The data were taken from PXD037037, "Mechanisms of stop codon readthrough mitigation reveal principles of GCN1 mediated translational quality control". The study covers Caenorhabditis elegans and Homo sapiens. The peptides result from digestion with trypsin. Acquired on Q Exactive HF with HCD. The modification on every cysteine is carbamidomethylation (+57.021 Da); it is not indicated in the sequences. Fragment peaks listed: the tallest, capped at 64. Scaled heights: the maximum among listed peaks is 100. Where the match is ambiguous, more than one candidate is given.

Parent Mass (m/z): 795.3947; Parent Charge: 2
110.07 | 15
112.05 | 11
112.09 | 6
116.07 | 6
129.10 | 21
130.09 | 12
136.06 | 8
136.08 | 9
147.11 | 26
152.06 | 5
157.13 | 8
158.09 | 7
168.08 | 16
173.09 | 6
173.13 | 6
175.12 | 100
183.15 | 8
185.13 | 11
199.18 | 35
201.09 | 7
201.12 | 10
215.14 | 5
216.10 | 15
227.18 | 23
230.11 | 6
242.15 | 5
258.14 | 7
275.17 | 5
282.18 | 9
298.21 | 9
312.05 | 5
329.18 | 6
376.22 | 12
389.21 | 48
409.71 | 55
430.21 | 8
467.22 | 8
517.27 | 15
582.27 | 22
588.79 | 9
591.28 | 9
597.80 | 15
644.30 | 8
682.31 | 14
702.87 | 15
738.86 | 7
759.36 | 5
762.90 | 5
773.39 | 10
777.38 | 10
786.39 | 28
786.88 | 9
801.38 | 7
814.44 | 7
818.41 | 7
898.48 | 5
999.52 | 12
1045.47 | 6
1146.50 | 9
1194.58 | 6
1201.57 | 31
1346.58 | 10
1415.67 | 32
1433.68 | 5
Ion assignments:
mz,ion
175.12,y_1 +R
389.21,y_3 +VD
591.28,y_5 +SD
818.41,y_7 +AR
409.71,y_7^2
467.22,y_8^2 +D
582.27,y_10^2 +TE
682.31,y_12^2 +AE
738.86,y_13^2 +L
227.18,b_2 +LL
298.21,b_3 +A
1201.57,b_11
1415.67,b_13 +VD
158.09,y_1-17
801.38,y_7-17
1146.50,y_10-17
1346.58,y_12-17
199.18,a_2
786.39,parent-18^2
786.88,parent-17^2
157.13,int(LA-28)
173.09,int(AE-28)
185.13,int(LA)
201.09,int(AE)
112.09,immonium R-17
Candidate peptides:
- LLAETEDARSDVDR [99%]
PTMs: none | Formula: C64H108N20O27 | Calculated monoisotopic mass: 1588.7693 Da | Share of listed intensity explained: 58% | Cleavages seen: 9 of 13 | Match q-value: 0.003 | Protein match: Myosin-1 (myo-1, P02567) | Residues: 1428-1441 | Protein's organism: Caenorhabditis elegans | Precursor neutral mass: 1588.775 Da | Order not fixed by the main ion series: T5-E6, A8-R9, S10-D11, V12-D13